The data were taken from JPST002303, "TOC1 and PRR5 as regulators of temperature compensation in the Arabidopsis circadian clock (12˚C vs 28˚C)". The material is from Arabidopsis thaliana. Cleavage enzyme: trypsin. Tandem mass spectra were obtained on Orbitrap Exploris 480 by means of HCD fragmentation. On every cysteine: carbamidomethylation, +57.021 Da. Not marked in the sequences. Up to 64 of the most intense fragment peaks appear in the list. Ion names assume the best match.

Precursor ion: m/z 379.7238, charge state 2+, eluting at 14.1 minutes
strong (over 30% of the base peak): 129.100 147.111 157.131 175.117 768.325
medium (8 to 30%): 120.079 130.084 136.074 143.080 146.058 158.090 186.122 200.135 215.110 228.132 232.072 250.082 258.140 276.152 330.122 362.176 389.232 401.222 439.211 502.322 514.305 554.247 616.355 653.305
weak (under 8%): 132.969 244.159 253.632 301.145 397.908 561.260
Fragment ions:
mz,ion
147.111,y(1) +K
276.152,y(2) +E
389.232,y(3) +L
502.322,y(4) +I
616.355,y(5) +N
143.080,b(2) +AA
129.100,y(1)-18
130.084,y(1)-17
258.140,y(2)-18
Potential peptides:
1) AANILEK - 99%
Modifications: none; Share of listed intensity explained: 34%; Bond coverage: 5 of 6; Observed mass: 757.433 Da; Order not fixed by the main ion series: none